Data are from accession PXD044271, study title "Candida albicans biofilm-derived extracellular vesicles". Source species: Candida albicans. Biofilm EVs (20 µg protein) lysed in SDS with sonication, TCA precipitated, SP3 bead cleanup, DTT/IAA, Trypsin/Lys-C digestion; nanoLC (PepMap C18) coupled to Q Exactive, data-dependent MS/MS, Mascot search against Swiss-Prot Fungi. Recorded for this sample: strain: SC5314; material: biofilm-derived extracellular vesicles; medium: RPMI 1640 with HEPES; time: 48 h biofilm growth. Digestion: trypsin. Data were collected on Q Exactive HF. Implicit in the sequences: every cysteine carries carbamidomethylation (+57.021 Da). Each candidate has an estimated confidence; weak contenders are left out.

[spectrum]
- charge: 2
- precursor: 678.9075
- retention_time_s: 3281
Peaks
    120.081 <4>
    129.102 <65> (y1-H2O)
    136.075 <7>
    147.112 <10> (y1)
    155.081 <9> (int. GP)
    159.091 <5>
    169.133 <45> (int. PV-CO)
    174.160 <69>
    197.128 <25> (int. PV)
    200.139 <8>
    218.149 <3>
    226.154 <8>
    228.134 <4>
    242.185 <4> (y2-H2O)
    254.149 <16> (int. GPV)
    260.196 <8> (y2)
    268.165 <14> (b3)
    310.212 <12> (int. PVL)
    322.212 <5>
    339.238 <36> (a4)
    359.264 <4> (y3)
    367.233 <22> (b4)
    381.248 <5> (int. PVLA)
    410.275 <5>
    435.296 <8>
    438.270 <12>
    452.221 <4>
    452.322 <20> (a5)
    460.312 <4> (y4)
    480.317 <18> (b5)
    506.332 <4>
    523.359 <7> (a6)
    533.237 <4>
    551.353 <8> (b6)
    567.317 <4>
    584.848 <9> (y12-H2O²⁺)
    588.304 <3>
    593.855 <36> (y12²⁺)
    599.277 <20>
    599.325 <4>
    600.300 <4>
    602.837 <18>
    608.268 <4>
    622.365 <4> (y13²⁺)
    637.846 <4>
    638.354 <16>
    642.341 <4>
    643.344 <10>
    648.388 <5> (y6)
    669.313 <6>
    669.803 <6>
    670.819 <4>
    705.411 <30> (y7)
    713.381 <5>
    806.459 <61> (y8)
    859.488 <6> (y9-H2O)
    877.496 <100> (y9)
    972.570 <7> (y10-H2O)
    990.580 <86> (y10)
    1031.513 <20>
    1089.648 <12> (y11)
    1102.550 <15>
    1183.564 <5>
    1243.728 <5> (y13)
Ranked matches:
- LGPVLATGSTTVLK (confidence 99%)
Modified residues: none; Theoretical neutral mass: 1355.8024 Da; Precursor mass error: -1.5 ppm; Matched intensity: 70%; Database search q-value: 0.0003; Organism: Candida albicans; Neutral mass: 1355.800 Da; Order not shown by the fragments: S9-T10